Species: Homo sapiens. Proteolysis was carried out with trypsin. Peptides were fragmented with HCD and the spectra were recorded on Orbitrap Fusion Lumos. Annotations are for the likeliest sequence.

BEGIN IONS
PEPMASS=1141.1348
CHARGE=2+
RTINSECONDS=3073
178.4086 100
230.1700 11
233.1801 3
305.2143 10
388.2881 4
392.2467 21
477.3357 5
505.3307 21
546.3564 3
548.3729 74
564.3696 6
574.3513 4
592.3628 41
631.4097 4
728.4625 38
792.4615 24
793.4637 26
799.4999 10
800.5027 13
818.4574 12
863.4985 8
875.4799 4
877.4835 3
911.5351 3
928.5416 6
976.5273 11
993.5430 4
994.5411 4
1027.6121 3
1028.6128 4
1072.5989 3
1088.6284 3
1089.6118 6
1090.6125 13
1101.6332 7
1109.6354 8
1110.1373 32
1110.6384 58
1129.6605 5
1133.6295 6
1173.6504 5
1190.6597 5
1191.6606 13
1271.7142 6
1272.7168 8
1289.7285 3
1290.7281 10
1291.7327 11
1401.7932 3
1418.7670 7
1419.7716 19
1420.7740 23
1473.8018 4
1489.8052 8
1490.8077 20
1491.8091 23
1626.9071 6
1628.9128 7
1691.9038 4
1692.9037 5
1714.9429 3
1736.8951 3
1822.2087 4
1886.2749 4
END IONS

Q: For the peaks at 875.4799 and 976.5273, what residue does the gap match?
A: Gap 101.0474: threonine (T), residue mass 101.0477.

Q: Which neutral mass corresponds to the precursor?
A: By the relation M = (m/z − 1.00728) × 2, M is 2280.255 Da.

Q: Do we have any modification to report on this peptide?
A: Yes. Present: a TMTpro tag on the N-terminus, oxidation on M14 and a TMTpro tag on K16.

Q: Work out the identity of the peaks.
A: y2 548.37 | b3 592.36 | y4-CH4SO 728.46 | y4 792.46 | b1 392.25 | b2 505.33 | b5 818.46 | b7 976.53 | y5-CH4SO 799.50 | whole tag 305.21 | y5 863.50 | b10-H2O M+1 1272.72 | b12 1489.81 | b11 1418.77 | y6-CH4SO 928.54 | b8 1089.61 | a3 564.37 | b10-H2O 1271.71 | b9 1190.66 | a2 477.34 | y3-CH4SO 631.41 | b6 875.48 | b3-H2O 574.35 | y7-CH4SO M+1 1028.61 | b10 1289.73 | y7-CH4SO 1027.61

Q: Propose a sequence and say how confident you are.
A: [TMTpro]-SLSPEGTLTVEAPM[Oxidation]PK[TMTpro]
Chance of being right: 0.98

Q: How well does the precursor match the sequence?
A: The expected m/z is 1141.1339, making the error +0.8 ppm.